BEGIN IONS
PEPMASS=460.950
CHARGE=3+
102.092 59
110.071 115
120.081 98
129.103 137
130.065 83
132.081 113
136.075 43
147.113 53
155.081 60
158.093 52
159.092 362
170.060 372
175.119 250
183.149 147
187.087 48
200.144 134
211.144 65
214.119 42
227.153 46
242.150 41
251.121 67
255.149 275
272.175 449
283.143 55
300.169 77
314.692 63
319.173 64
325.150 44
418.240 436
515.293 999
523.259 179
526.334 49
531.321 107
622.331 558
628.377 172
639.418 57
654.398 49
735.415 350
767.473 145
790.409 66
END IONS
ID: GGKGILLAGVPGVSR (confident, 99%)
PTMs: none
Chemical formula: C61H109N19O17
Matched intensity: 33%
Bond coverage: 7 of 14
Species: Bacillus subtilis
Observed mass: 1379.828 Da
Order not shown by the fragments: G1-G4, A8-G9, G12-S14
Peak assignments:
515.293,y5
418.240,y4
175.119,y1
767.473,b9
300.169,b4
639.418,b7
283.143,b4-NH3
158.093,y1-NH3
526.334,b6
242.150,internal-LAG

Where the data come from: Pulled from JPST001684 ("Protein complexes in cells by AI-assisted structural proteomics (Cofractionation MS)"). In terms of species, the sample is from Bacillus subtilis subsp. subtilis str. 168. The sample: strain: 168. The proteins were cleaved with trypsin. Spectrometer: Q Exactive.